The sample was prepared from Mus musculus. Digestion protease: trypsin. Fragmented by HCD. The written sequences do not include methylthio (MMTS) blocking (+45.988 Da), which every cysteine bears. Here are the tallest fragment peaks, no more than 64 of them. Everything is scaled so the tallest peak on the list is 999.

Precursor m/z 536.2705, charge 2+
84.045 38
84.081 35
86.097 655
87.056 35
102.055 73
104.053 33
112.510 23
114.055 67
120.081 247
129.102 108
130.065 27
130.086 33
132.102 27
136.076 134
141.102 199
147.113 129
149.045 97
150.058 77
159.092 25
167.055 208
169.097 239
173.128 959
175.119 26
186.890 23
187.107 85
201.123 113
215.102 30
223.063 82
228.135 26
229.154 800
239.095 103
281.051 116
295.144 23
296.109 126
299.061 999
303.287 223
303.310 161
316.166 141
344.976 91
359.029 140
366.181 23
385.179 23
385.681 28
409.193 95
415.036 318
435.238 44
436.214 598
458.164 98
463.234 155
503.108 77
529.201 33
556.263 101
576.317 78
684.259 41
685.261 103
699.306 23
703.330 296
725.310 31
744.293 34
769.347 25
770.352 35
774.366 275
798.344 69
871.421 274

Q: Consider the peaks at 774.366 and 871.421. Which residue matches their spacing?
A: The spacing of 97.055 matches proline (P), whose residue mass is 97.053.

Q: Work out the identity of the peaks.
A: immonium K-NH3 84.081 | immonium L/I 86.097 | immonium F 120.081 | y1-H2O 129.102 | y1-NH3 130.086 | internal PA-CO 141.102 | y1 147.113 | internal PA 169.097 | a2 173.128 | b2 201.123 | internal FF 295.144 | y2 296.109 | internal PAF 316.166 | internal AFF 366.181 | y3 409.193 | y7^2 436.214 | internal PAFF 463.234 | y4 556.263 | internal PAFFL 576.317 | y5 703.330 | internal PAFFLC 725.310 | y6 774.366 | y7 871.421

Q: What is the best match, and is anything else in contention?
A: SIPAFFLCK
Certainty: 99%

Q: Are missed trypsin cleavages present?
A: No site was missed.

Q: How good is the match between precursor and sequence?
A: Taking 536.2719 as the calculated m/z, the error equals -2.7 ppm.